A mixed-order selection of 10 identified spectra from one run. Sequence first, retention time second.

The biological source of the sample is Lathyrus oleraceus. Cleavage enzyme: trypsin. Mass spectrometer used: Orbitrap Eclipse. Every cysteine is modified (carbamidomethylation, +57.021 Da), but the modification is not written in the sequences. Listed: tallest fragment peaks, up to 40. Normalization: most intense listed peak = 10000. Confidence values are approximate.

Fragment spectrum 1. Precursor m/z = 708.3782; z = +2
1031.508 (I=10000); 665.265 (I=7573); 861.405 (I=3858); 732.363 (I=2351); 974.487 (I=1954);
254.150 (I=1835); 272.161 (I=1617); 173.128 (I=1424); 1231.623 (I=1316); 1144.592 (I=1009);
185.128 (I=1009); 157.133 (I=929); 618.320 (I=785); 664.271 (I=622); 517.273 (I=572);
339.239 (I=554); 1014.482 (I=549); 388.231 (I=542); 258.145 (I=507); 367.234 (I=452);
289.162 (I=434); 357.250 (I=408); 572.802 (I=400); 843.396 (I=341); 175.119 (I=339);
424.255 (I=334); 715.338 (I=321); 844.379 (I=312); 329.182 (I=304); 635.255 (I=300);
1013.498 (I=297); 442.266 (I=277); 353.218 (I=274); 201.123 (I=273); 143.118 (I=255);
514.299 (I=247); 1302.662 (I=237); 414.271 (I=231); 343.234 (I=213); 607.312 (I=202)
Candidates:
1. LASIGLENTEVNR - 99%
Interpreted peaks:
1031.51 y9
861.41 y7
732.36 y6
974.49 y8
254.15 b3-H2O
272.16 b3
173.13 int(SI-CO)
1231.62 y11
1144.59 y10
185.13 b2
157.13 a2
618.32 y5
517.27 y4
1014.48 y9-NH3
388.23 y3
258.15 int(SIG)
367.23 b4-H2O
289.16 y2
572.80 y10²⁺
843.40 y7-H2O
175.12 y1
424.26 b5-H2O
715.34 y6-NH3
844.38 y7-NH3
329.18 int(ASIG)
1013.50 y9-H2O
442.27 b5
201.12 int(SI)
1302.66 y12
414.27 a5
607.31 y11-H2O²⁺
Recorded at 53.3 min

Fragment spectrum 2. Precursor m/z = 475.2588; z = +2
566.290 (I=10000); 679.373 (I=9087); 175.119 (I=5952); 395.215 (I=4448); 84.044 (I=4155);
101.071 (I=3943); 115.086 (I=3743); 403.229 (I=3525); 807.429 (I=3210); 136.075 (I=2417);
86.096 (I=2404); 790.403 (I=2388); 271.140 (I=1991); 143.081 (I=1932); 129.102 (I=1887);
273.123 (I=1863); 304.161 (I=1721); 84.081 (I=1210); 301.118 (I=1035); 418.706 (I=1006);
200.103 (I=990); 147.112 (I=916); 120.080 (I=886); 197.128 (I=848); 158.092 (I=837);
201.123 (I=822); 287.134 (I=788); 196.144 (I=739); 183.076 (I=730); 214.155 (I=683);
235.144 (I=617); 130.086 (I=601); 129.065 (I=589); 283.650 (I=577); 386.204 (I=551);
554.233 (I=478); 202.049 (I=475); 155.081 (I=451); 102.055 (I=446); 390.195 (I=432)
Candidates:
1. AAQLYVER - 99%
Interpreted peaks:
566.29 y4
679.37 y5
175.12 y1
395.22 y6-H2O²⁺
84.04 imm E-H2O
101.07 imm Q
115.09 a2
403.23 y3
807.43 y6
136.08 imm Y
86.10 imm L/I
790.40 y6-NH3
271.14 b3
143.08 b2
304.16 y2
200.10 int(AQ)
158.09 y1-NH3
287.13 y2-NH3
283.65 y4²⁺
386.20 y3-NH3
102.06 imm E
Recorded at 24.8 min

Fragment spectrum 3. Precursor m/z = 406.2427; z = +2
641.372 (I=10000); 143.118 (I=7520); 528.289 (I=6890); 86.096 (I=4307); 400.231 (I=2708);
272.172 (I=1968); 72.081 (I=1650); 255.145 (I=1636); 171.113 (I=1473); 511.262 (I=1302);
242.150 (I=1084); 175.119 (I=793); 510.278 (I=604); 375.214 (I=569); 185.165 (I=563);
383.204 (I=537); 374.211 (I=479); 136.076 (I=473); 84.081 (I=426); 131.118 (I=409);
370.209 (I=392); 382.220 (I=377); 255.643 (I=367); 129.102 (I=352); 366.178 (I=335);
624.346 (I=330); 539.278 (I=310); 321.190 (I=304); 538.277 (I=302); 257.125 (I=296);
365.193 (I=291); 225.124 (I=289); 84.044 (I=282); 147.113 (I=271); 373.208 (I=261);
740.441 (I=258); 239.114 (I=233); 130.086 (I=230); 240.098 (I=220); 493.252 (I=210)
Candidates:
1. AVIQQPR - 99%
Interpreted peaks:
641.37 y5
143.12 a2
528.29 y4
86.10 imm L/I
400.23 y3
272.17 y2
72.08 imm V
255.15 y2-NH3
171.11 b2
511.26 y4-NH3
242.15 int(IQ)
175.12 y1
510.28 y4-H2O
383.20 y3-NH3
370.21 int(IQQ)
382.22 y3-H2O
624.35 y5-NH3
321.19 y5²⁺
257.13 int(QQ)
84.04 imm Q-NH3
740.44 y6
Recorded at 15.7 min

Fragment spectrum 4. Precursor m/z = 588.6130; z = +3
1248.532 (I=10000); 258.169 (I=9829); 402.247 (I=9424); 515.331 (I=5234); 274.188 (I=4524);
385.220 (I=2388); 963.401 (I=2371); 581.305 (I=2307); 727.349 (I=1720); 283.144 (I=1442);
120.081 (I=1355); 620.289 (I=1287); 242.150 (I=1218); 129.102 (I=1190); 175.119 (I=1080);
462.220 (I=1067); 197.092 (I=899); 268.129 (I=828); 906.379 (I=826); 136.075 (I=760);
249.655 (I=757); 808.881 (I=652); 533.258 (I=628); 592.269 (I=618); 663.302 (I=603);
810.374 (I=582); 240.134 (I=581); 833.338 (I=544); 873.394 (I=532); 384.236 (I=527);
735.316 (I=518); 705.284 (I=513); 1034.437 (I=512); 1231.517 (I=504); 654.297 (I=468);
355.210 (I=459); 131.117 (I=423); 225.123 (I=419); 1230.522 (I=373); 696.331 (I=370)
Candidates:
1. FYKEEEKNDPEHAK - 99%
Interpreted peaks:
581.31 y5
727.35 y12²⁺
283.14 a2
120.08 imm F
129.10 y1-H2O
136.08 imm Y
808.88 y13²⁺
592.27 b9²⁺
663.30 y11²⁺
810.37 y7
654.30 y11-H2O²⁺
355.21 y3
696.33 y6
Recorded at 12.8 min

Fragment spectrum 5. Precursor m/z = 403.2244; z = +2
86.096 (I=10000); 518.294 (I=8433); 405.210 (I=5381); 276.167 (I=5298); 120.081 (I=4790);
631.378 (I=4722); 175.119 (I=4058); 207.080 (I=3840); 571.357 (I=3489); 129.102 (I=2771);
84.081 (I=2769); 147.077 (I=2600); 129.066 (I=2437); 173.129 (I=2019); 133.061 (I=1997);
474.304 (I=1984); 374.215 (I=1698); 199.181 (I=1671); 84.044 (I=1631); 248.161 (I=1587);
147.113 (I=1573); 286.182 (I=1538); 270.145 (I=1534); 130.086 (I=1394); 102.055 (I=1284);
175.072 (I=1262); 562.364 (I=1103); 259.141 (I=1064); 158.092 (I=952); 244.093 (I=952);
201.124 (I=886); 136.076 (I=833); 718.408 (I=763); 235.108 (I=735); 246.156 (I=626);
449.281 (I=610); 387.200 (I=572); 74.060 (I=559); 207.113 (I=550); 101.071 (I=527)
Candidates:
1. SSLIETR - 99%
Interpreted peaks:
86.10 imm L/I
518.29 y4
405.21 y3
276.17 y2
631.38 y5
175.12 y1
147.08 a2
173.13 int(SL-CO)
84.04 imm E-H2O
270.15 b3-H2O
102.06 imm E
175.07 b2
259.14 y2-NH3
158.09 y1-NH3
201.12 int(SL)
718.41 y6
387.20 y3-H2O
74.06 imm T
Recorded at 19.9 min

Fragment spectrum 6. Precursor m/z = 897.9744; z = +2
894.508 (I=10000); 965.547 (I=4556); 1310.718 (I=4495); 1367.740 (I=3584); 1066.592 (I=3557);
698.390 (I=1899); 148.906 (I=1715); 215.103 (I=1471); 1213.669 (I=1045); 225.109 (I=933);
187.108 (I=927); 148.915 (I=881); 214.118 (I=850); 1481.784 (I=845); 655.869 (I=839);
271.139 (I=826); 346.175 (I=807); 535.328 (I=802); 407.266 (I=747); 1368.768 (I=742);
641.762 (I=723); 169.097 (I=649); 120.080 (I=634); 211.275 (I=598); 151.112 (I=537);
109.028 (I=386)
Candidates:
1. VDVNGPFTAPVYQFLK - 99%
Interpreted peaks:
894.51 y7
965.55 y8
1310.72 y11
1367.74 y12
1066.59 y9
698.39 y5
215.10 b2
1213.67 y10
187.11 a2
214.12 int(VN)
1481.78 y13
655.87 y11²⁺
271.14 int(VNG)
346.18 int(PFT)
535.33 y4
407.27 y3
169.10 int(AP)
120.08 imm F
Recorded at 101.7 min

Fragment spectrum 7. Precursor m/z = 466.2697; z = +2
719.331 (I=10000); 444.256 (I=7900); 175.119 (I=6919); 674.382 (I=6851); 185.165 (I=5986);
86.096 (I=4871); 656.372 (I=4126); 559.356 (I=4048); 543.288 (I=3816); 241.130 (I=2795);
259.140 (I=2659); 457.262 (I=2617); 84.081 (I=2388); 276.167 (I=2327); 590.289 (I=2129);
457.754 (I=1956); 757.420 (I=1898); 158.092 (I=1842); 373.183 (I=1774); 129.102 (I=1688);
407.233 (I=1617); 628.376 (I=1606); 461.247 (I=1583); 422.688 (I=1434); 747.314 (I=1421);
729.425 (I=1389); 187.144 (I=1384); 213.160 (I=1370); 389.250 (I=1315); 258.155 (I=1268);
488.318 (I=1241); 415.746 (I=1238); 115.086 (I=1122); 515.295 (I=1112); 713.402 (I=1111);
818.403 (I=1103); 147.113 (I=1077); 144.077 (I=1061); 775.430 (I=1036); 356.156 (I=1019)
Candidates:
1. TRDAVITR - 99%
Interpreted peaks:
175.12 y1
674.38 y6
86.10 imm L/I
656.37 b6
559.36 y5
543.29 b5
241.13 b2-NH3
259.14 y2-NH3
457.26 prec-H2O²⁺
276.17 y2
457.75 prec-NH3²⁺
757.42 b7
158.09 y1-NH3
373.18 b3
407.23 y7-NH3²⁺
628.38 a6
729.43 a7
389.25 y3
258.16 b2
488.32 y4
415.75 y7²⁺
515.30 a5
356.16 b3-NH3
Likely co-fragmented peptide: LVEEAQSR (2+, m/z 466.25): b2 213.16, y4 461.25, y5 590.29, y6 719.33, y7 818.40
Recorded at 13.2 min

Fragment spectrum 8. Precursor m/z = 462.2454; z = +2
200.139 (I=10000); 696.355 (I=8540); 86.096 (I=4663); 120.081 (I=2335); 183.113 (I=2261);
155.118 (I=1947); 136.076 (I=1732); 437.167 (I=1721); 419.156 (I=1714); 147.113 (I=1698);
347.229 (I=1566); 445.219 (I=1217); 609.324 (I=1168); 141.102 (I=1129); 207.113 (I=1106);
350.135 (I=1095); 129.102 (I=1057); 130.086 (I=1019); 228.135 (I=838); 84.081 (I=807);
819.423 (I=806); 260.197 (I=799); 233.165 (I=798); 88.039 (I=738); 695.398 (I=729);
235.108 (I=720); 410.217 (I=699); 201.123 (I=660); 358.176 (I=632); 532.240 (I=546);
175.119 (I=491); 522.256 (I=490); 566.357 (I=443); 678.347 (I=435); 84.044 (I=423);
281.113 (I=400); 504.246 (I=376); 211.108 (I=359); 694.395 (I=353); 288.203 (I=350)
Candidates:
1. NISFDSIK - 99%
Interpreted peaks:
200.14 a2
696.36 y6
86.10 imm L/I
120.08 imm F
183.11 int(IS-H2O)
437.17 int(SFDS)
147.11 y1
347.23 y3
609.32 y5
207.11 int(SF-CO)
350.14 int(SFD)
129.10 y1-H2O
130.09 y1-NH3
228.14 b2
84.08 imm K-NH3
260.20 y2
88.04 imm D
235.11 int(SF)
201.12 int(IS)
678.35 y6-H2O
211.11 b2-NH3
Recorded at 50.8 min

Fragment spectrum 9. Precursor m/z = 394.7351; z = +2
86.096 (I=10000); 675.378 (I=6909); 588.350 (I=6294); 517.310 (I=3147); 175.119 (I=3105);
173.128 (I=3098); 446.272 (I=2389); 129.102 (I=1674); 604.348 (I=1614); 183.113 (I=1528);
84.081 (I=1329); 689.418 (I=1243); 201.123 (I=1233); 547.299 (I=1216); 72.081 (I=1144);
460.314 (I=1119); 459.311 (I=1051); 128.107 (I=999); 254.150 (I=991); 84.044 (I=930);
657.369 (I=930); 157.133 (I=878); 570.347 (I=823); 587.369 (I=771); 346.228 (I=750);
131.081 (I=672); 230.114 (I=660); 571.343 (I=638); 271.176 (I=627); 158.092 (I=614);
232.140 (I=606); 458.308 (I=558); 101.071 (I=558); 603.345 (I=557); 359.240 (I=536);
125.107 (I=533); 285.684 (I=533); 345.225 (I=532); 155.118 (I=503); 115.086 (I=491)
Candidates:
1. LSAASALR - 99%
Interpreted peaks:
86.10 imm L/I
675.38 y7
588.35 y6
517.31 y5
175.12 y1
173.13 a2
446.27 y4
183.11 b2-H2O
201.12 b2
254.15 b3-H2O
657.37 y7-H2O
230.11 int(SAA)
271.18 y2-NH3
158.09 y1-NH3
359.24 y3
Recorded at 23.7 min

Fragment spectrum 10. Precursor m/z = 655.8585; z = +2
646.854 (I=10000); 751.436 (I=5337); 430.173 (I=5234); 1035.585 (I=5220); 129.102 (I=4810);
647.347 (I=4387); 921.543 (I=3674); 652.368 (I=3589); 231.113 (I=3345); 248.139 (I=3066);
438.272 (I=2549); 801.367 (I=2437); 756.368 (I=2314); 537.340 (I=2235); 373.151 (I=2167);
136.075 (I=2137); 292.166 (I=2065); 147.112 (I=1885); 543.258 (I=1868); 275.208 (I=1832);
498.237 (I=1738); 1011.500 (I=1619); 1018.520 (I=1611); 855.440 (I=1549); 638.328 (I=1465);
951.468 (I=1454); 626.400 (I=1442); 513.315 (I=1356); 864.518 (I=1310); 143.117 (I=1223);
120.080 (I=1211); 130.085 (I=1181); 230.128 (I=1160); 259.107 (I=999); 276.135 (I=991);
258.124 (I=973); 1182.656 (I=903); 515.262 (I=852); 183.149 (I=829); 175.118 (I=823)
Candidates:
1. QFNGLVDVYKK - 99%
Interpreted peaks:
646.85 prec-H2O²⁺
751.44 y6
430.17 b4-NH3
1035.59 y9
129.10 y1-H2O
647.35 prec-NH3²⁺
921.54 y8
652.37 y5
248.14 a2
438.27 y3
756.37 b7-H2O
537.34 y4
373.15 b3-NH3
136.08 imm Y
292.17 int(YK)
147.11 y1
543.26 b5-NH3
275.21 y2
855.44 b8-H2O
864.52 y7
120.08 imm F
130.09 y1-NH3
259.11 b2-NH3
276.14 b2
258.12 b2-H2O
1182.66 y10
Recorded at 49.8 min